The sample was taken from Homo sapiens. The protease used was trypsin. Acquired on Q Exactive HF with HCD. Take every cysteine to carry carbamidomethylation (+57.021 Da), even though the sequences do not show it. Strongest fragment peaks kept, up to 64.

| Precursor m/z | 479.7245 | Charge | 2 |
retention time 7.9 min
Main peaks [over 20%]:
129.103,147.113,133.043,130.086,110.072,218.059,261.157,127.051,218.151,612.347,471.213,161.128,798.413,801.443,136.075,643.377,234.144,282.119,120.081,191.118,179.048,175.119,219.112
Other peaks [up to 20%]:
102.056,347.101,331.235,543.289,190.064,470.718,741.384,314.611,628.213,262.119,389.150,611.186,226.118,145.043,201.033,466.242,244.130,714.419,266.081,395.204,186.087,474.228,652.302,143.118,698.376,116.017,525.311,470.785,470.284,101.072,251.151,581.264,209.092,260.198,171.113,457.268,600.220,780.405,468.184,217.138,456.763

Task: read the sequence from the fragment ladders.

The precursor has m/z 479.7245 and charge 2+, which gives a neutral mass of 957.434 Da.

y series, C-terminal residue first, counted from water plus a proton (19.018):
y1 147.113: +128.095 = K
y2 218.151: +71.038 = A
y3 331.235: +113.084 = L/I
y5 525.311: +194.076 = a mass that would fit G + H
y6 612.347: +87.036 = S
y7 741.384: +129.037 = E
y8 798.413: +57.029 = G
From the final y ion to the full peptide (MH+): 160.03 = C(+57.02)

b series, N-terminal residue first, counted from a proton (1.007):
b2 218.059: +217.052 = a mass that would fit C(+57.02) + G
b3 347.101: +129.042 = E
b ion 628.213: +281.112 = a gap of unknown composition
Last b ion to MH+ minus water: 312.22 = possibly R + R

Together the steps give CGES(194.076 Da)LAK, with each open stretch written as its mass. Leu and Ile weigh the same, so both are written L.

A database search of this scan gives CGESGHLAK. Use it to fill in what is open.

GH accounts for the 194.076 gap (calc. 194.080).
Whole peptide: calculated 957.434 Da, measured 957.434.

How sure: confident, 99%
Fragment annotation: immonium E at 102.056; immonium H at 110.072; y1-H2O at 129.103; y1-NH3 at 130.086; a1 at 133.043; y1 at 147.113; a2 at 190.064; b2 at 218.059; y2 at 218.151; internal HL at 251.151; internal SGH at 282.119; b6++ at 314.611; y3 at 331.235; b3 at 347.101; internal SGHL at 395.204; precursor-H2O++ at 470.718; precursor-NH3++ at 471.213; y5 at 525.311; a6 at 600.220; y6 at 612.347; b6 at 628.213; y7 at 741.384; y8-H2O at 780.405; y8 at 798.413